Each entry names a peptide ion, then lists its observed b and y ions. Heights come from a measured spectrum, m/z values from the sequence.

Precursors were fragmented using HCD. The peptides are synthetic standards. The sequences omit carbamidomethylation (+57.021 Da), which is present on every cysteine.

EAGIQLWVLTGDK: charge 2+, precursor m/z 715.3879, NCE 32
147.113: 90 = y1
201.087: 120 = b2
258.108: 490 = b3
262.140: 70 = y2
319.161: 300 = y3
371.193: 130 = b4
420.209: 619 = y4
499.251: 60 = b5
530.295: 20 = y9^2
533.293: 739 = y5
612.335: 30 = b6
632.361: 549 = y6
798.414: 30 = b7
818.441: 999 = y7
897.483: 10 = b8
931.525: 729 = y8
1059.583: 709 = y9
1172.667: 50 = y10
1229.689: 170 = y11

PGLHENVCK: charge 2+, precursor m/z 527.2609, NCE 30
147.113: 999 = y1
155.081: 470 = b2
268.166: 200 = b3
307.143: 529 = y2
324.659: 70 = b6^2
374.193: 80 = b7^2
393.682: 400 = y6^2
405.224: 330 = b4
406.212: 80 = y3
450.224: 200 = y7^2
454.208: 70 = b8^2
478.735: 569 = y8^2
520.255: 230 = y4
534.267: 250 = b5
648.310: 280 = b6
649.297: 480 = y5
747.378: 490 = b7
786.356: 579 = y6
899.440: 90 = y7
907.409: 260 = b8
956.462: 290 = y8

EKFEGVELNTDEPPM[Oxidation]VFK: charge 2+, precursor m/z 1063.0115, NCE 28
147.113: 50 = y1
258.145: 140 = b2
294.181: 250 = y2
393.250: 70 = y3
405.213: 270 = b3
534.256: 230 = b4
637.338: 80 = y5
690.346: 220 = b6
734.391: 999 = y6
819.388: 190 = b7
863.433: 330 = y7
932.472: 180 = b8
934.443: 70 = y16^2
978.460: 80 = y8
998.490: 200 = y17^2
1079.508: 170 = y9
1193.551: 330 = y10
1262.590: 350 = b11
1306.635: 340 = y11
1391.633: 470 = b12
1435.677: 480 = y12
1591.767: 340 = y14
1720.810: 70 = y15

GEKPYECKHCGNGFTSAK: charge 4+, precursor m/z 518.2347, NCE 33
147.113: 500 = y1
187.071: 170 = b2
203.618: 40 = y4^2
218.150: 250 = y2
277.153: 80 = y5^2
305.182: 430 = y3
315.166: 40 = b3
406.230: 999 = y4
412.219: 50 = b4
456.205: 130 = y12^3
471.211: 40 = y9^2
487.540: 50 = b12^3
506.547: 80 = b13^3
539.740: 90 = y10^2
553.298: 130 = y5
553.573: 30 = y14^3
575.282: 130 = b5
585.924: 490 = y15^3
603.788: 150 = y11^2
610.320: 350 = y6
628.622: 220 = y16^3
645.274: 70 = b10^2
673.784: 110 = b11^2
683.803: 130 = y12^2
704.325: 150 = b6
724.362: 60 = y7
730.806: 90 = b12^2
748.324: 130 = y13^2
759.317: 220 = b13^2
781.384: 140 = y8
829.856: 200 = y14^2
832.851: 70 = b14^2
878.383: 170 = y15^2
941.415: 110 = y9
992.451: 40 = b8
1078.474: 80 = y10

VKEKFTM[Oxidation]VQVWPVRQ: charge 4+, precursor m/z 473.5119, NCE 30
147.076: 30 = y1
228.171: 20 = b2
250.153: 80 = y4^2
303.178: 20 = y2
357.213: 10 = b3
402.246: 60 = y3
440.733: 30 = b7^2
490.268: 60 = b8^2
499.299: 999 = y4
554.297: 170 = b9^2
555.292: 40 = y13^3
603.831: 90 = b10^2
632.377: 10 = b5
685.378: 40 = y5
979.528: 40 = b8
1107.587: 20 = b9

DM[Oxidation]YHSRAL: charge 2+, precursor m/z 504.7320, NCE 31
132.102: 20 = y1
203.139: 20 = y2
263.070: 509 = b2
292.169: 350 = y5^2
359.240: 110 = y3
373.701: 579 = y6^2
403.666: 220 = b6^2
426.133: 100 = b3
439.185: 170 = b7^2
446.272: 869 = y4
447.219: 350 = y7^2
563.192: 100 = b4
583.331: 999 = y5
746.394: 849 = y6

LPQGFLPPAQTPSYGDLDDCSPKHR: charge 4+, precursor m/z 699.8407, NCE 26
175.119: 40 = y1
211.144: 20 = b2
312.178: 30 = y2
339.203: 20 = b3
392.698: 50 = y6^2
396.224: 10 = b4
450.211: 30 = y7^2
507.725: 10 = y8^2
537.326: 40 = y4
543.293: 100 = b5
549.579: 420 = y14^3
564.267: 50 = y9^2
583.262: 80 = y15^3
621.780: 20 = y10^2
624.358: 20 = y5
650.291: 150 = y11^2
656.377: 420 = b6
714.329: 80 = y19^3
731.823: 140 = y12^2
753.429: 60 = b7
775.339: 150 = y13^2
784.388: 40 = y6
823.865: 999 = y14^2
874.389: 180 = y15^2
899.415: 50 = y7
921.519: 140 = b9
938.418: 20 = y16^2
973.937: 20 = y17^2
1014.442: 50 = y8
1022.463: 20 = y18^2
1049.578: 100 = b10
1127.526: 20 = y9
1150.625: 80 = b11
1299.575: 10 = y11

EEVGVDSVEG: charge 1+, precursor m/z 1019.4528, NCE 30
205.082: 171 = y2
259.092: 999 = b2
358.161: 526 = b3
415.182: 828 = b4
506.209: 145 = y5
514.251: 592 = b5
629.278: 210 = b6
716.310: 460 = b7
815.378: 158 = b8
944.421: 131 = b9